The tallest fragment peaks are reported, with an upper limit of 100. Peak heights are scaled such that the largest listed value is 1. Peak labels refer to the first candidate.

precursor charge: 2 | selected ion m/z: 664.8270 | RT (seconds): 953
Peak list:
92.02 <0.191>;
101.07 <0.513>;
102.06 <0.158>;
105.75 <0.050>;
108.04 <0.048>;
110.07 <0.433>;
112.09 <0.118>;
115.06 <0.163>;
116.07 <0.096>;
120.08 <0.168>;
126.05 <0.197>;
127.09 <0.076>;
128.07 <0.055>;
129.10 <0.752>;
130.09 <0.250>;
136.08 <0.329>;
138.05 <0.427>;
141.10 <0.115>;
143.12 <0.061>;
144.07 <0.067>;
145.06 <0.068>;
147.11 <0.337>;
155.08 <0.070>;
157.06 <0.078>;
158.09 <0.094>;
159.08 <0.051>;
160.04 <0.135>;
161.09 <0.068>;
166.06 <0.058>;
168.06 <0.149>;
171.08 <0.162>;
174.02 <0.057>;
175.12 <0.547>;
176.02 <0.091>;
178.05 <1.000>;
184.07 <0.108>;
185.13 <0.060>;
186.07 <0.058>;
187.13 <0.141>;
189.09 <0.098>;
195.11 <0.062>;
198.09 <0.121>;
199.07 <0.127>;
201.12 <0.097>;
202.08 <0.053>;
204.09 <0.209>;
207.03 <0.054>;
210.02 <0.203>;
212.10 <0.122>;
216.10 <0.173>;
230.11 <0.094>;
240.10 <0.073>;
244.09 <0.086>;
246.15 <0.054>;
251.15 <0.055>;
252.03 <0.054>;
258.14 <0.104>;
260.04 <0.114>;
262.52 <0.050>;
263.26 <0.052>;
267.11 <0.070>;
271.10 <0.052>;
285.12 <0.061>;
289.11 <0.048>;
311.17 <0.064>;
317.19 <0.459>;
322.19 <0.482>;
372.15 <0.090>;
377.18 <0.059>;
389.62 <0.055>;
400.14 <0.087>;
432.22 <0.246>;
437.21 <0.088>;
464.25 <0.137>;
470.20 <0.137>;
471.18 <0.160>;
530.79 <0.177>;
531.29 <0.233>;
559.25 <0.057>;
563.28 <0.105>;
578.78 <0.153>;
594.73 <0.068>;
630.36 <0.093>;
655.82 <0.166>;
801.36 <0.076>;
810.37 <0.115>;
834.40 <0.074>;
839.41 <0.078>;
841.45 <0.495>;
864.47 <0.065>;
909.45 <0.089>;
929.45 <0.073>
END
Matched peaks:
175.12: y1+ +R
246.15: y2+ +A
317.19: y3+ +A
432.22: y4+ +N(deam)
531.29: y5+ +V
630.36: y6+ +V
841.45: y8+ +PN
216.10: b2+ +QS
158.09: y1-NH3+
198.09: b2-H2O+
199.07: b2-NH3+
285.12: b3-H2O+
400.14: b4-NH3+
470.20: b5-H2O+
471.18: b5-NH3+
101.07: a1+
655.82: prec-H2O++
271.10: int SSN-H2O
289.11: int SSN
311.17: int PNV
112.09: immonium R-NH3
Best hit: QSSNAPNVVN(deam)AAR (0.99)
Modified residues: deamidation on N10; Formula: C53H89N19O21; Calculated monoisotopic mass: 1327.6480 Da; Explained intensity: 29%; Bond coverage: 8 of 12; Protein: Voltage-gated potassium channel subunit beta-1 (Kcnab1, P63143); Residues: 25-37; Residues whose order the peaks leave open: Q1-S2, S3-A5, P6-N7

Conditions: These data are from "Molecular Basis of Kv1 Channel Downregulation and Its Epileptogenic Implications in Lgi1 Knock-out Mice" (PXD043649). The sample originates from Mus musculus. Conditions of this sample: extract: anti-Kv1.2 immunoprecipitate (CHAPS-solubilised). The digesting enzyme was trypsin. Acquisition was done on Q Exactive.